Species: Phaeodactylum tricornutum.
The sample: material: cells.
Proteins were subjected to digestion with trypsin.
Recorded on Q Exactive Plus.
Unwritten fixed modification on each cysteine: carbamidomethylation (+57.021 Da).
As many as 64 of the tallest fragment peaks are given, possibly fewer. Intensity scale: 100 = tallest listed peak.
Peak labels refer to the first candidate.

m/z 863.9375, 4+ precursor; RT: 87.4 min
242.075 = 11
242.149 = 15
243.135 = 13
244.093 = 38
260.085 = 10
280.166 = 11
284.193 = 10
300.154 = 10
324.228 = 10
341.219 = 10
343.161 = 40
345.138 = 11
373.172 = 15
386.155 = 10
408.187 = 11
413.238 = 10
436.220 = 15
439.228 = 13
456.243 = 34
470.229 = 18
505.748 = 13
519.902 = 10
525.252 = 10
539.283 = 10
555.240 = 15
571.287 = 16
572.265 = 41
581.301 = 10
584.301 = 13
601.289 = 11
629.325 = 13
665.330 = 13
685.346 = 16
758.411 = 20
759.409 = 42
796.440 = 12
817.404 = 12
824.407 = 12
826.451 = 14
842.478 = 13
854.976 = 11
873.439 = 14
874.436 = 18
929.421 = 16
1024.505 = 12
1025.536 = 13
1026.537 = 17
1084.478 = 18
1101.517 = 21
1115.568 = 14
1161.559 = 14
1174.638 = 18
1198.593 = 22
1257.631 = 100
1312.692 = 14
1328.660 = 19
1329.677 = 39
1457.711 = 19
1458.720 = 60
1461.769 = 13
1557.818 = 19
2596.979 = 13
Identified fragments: 242.149 = int(AVA), 300.154 = int(VEA), 341.219 = int(QVL), 343.161 = int(DQV), 345.138 = b3, 413.238 = int(LVEA), 456.243 = int(DQVL), 555.240 = b5-NH3, 572.265 = b5, 629.325 = y10++, 685.346 = b6, 758.411 = y5, 873.439 = y6, 1084.478 = b10-NH3, 1101.517 = b10, 1257.631 = y10, 1328.660 = y11, 1457.711 = y12
Likeliest peptide: QTDQVLNACAVAAVDQVLVEAPSTVDWHFLR (fairly high)
Molecular formula: C152H238N42O48S | Bonds covered: 9 of 30 | Species: Phaeodactylum tricornutum | Residues whose order the peaks leave open: Q1-D3, Q4-V5, N7-A10, V11-V19, P22-V25, W27-R31